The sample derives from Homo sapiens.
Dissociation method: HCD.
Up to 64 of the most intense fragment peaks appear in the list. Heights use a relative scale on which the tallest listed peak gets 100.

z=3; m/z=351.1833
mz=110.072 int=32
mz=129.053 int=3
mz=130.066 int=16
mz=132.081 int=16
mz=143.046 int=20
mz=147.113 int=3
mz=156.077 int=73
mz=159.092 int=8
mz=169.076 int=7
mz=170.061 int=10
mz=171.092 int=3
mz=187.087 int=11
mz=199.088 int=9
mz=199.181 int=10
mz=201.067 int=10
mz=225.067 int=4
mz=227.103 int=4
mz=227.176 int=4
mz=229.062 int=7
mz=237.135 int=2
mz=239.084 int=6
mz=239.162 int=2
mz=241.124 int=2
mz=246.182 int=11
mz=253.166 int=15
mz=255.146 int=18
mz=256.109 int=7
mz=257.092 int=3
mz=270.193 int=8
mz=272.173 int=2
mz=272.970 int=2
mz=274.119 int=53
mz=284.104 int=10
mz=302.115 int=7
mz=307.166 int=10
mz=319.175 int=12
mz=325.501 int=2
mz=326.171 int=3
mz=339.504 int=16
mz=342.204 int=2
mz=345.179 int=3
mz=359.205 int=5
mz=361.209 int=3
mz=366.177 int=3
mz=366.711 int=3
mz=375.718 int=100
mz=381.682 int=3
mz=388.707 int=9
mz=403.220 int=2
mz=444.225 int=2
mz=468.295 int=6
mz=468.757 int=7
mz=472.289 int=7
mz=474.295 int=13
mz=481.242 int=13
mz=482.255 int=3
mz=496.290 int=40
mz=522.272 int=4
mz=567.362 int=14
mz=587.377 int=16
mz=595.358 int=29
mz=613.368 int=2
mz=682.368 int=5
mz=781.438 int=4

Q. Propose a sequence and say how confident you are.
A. DWLRPEVH (confidence 99%)

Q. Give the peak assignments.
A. Imm-H at 110.072 | y1 at 156.077 | Imm-W at 159.092 | internal-PE at 227.103 | y2-H2O at 237.135 | y4²⁺ at 241.124 | y2 at 255.146 | internal-LR at 270.193 | a2 at 274.119 | b2-H2O at 284.104 | b2 at 302.115 | y5²⁺ at 319.175 | b5-NH3²⁺ at 326.171 | parent-H2O³⁺ at 345.179 | y3-H2O at 366.177 | y6-H2O²⁺ at 366.711 | y6²⁺ at 375.718 | y7²⁺ at 468.757 | y4 at 481.242 | internal-LRPE at 496.290

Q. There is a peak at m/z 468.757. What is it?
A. m/z 468.757 is labelled y7²⁺, which refers to the last 7 residues (WLRPEVH), charge 2+.